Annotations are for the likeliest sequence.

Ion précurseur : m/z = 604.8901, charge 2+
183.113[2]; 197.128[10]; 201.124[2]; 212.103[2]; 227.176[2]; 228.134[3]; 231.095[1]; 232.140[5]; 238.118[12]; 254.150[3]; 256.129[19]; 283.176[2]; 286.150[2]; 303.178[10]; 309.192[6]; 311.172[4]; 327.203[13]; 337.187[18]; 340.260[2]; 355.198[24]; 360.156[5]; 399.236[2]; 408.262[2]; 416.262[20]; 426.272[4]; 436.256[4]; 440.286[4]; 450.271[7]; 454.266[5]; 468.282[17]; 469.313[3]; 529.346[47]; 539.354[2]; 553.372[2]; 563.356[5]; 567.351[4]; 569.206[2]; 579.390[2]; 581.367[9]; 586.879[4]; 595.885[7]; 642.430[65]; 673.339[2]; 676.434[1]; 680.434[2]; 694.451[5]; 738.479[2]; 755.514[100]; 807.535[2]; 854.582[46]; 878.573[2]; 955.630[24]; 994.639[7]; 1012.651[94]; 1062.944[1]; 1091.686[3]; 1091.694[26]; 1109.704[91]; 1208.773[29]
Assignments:
mz,ion
232.140,y2 +GR
303.178,y3 +A
416.262,y4 +L
529.346,y5 +L
642.430,y6 +I
755.514,y7 +L
854.582,y8 +V
955.630,y9 +T
1012.651,y10 +G
1109.704,y11 +P
197.128,b2 +VP
254.150,b3 +G
355.198,b4 +T
454.266,b5 +V
567.351,b6 +L
680.434,b7 +I
286.150,y3-NH3
399.236,y4-NH3
469.313,y9-H2O^2
994.639,y10-H2O
1091.694,y11-H2O
337.187,b4-H2O
436.256,b5-H2O
327.203,a4
426.272,a5
539.354,a6
595.885,p-H2O^2
1208.773,p
183.113,int(TV-H2O)
201.124,int(TV)
227.176,int(LI)
238.118,int(PGT-H2O)
256.129,int(PGT)
340.260,int(LIL)
468.282,int(PGTVL)
581.367,int(PGTVLI)
Best candidate: VPGTVLILLAGR (prob. 0.99)
Chemical formula: C56H101N15O14
Theoretical neutral mass: 1207.7652 Da
Precursor error: +0.3 ppm
Matched intensity: 92%
Neutral mass: 1207.766 Da
Termini: one end was not made by the enzyme

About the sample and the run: The sample was sourced from Saccharomyces cerevisiae. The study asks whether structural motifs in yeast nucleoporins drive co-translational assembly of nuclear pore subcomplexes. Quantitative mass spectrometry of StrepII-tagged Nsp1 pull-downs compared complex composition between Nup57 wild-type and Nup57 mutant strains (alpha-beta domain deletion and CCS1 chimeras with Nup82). The proteins underwent trypsin digestion. What were the spectra measured on? Orbitrap Fusion Lumos. Peaks come from MaxQuant's processed lists, in which most multiply charged fragments are given as 1+.